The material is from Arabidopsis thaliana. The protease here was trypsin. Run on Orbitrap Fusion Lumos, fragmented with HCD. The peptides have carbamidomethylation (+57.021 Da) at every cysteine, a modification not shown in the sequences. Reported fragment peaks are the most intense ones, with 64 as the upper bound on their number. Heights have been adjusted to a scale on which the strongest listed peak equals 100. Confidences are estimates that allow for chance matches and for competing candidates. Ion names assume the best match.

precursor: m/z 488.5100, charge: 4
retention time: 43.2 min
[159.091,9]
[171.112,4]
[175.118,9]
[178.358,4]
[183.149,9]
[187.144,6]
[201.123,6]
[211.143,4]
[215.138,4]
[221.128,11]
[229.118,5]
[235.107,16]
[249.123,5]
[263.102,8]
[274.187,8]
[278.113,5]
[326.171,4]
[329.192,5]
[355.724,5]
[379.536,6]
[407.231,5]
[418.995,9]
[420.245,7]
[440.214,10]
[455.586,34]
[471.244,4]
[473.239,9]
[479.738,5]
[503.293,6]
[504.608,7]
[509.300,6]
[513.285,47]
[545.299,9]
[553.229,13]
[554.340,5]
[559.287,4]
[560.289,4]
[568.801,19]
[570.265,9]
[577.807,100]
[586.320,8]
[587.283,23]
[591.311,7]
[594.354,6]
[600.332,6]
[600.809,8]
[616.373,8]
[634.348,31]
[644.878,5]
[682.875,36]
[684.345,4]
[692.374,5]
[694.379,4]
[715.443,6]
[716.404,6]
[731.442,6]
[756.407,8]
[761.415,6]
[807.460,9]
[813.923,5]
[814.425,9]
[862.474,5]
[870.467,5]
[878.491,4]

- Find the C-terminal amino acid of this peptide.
  Arginine, i.e. R.

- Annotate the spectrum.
  y1 (175.12), y3 (329.19), y5 (554.34), y6²⁺ (355.72), y7²⁺ (420.25), y8²⁺ (513.29), y9²⁺ (577.81), y10²⁺ (634.35), y11²⁺ (682.88), y11³⁺ (455.59), y12²⁺ (756.41), y12³⁺ (504.61), y13²⁺ (813.92), y14²⁺ (870.47), b4 (440.21), b5 (587.28), y9-H2O²⁺ (568.80), a5 (559.29), internal-PL-CO (183.15), internal-LD-CO (201.12), internal-PL (211.14), internal-LD (229.12), internal-DF-CO (235.11), internal-DF (263.10), internal-PLD (326.17), internal-PLDF (473.24), Imm-W (159.09), y13²⁺ isotope (814.43)

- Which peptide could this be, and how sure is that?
  NPLDFPIEWERPKPGR, 0.99

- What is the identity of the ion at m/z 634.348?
  Ion: y10²⁺. m/z: 634.348. Corresponds to the last 10 residues (IEWERPKPGR), charge 2+.